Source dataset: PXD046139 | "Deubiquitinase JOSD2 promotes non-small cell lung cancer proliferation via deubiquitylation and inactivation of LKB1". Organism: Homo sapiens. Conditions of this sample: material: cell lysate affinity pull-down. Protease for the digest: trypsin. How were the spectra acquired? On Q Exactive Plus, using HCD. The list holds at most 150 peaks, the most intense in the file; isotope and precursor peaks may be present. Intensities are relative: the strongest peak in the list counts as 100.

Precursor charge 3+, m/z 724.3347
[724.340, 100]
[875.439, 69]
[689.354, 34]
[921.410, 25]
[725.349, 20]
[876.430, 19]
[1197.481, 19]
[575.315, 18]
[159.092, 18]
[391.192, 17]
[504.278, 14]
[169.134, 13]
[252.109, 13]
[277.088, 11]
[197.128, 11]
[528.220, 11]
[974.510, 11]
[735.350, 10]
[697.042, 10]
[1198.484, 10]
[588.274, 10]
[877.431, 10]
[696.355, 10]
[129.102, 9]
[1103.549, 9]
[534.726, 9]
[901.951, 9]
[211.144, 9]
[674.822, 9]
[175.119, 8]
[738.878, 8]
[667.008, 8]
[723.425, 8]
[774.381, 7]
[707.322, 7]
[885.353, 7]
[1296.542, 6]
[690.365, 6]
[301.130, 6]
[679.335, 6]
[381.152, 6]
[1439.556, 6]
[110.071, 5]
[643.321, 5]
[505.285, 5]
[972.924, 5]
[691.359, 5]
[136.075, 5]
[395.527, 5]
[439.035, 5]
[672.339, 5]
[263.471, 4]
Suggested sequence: KAEQMFGEM[+15.9949]EVWNAISER
Confidence: 99%
Formula: C93H143N25O31S2 | Calculated monoisotopic mass: 2169.9823 Da | Backbone bonds with an ion: 11 of 17 | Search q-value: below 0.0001 | Measured neutral mass: 2169.982 Da | Order not fixed by the main ion series: K1-M5, G7-E8, S16-E17
Fragment matches: 875.439 is y(7); 689.354 is y(6); 921.410 is b(8); 1197.481 is b(10); 575.315 is y(5); 159.092 is imm W; 391.192 is y(3); 504.278 is y(4); 974.510 is y(8); 735.350 is b(6); 1198.484 is b(10) isotope; 588.274 is b(5); 1103.549 is y(9); 534.726 is b(9)++; 175.119 is y(1); 1296.542 is b(11); 301.130 is internal WN; 505.285 is y(4) isotope; 672.339 is y(6)-NH3